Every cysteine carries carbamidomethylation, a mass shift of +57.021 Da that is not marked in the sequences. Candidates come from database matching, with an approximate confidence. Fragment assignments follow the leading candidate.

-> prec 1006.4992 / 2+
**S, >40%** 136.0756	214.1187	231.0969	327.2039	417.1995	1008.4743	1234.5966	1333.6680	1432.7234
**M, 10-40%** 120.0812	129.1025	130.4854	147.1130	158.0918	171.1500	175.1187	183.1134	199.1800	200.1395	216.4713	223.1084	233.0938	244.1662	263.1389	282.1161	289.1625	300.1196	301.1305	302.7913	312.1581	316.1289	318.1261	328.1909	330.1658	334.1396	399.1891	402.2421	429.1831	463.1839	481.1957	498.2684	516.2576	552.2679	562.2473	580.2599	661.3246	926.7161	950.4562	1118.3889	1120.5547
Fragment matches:
175.1187 y1
289.1625 y3
402.2421 y4
950.4562 y9
1120.5547 y11
1234.5966 y12
1333.6680 y13
1432.7234 y14
481.1957 b4
580.2599 b5
158.0918 y1-NH3
516.2576 y5-NH3
552.2679 y11-NH3(2+)
233.0938 b2-H2O
334.1396 b3-H2O
463.1839 b4-H2O
562.2473 b5-H2O
661.3246 b6-H2O
223.1084 a2
214.1187 internal VN
231.0969 internal TE
300.1196 internal STE-H2O
318.1261 internal STE
327.2039 internal VNI
330.1658 internal TEV
417.1995 internal STEV
136.0756 imm(Y)
Top candidate: YSTEVVVNIGGTMQMLGGR - 99%
PTMs: none | Formula: C85H142N24O28S2 | Mass error: -1.4 ppm | Matched intensity: 66% | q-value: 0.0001 | Residues the ladder does not order: Y1-E4, I9-G10, G11-M15

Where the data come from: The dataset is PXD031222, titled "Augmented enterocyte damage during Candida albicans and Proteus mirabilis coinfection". The study covers Candida albicans and Proteus mirabilis HI4320. Recorded for this sample: strain: HI4320; medium: KBM cell culture medium; treatment: none (unconditioned medium); time: 5 h. Peptides were generated by digestion with trypsin. Which instrument? Q Exactive HF.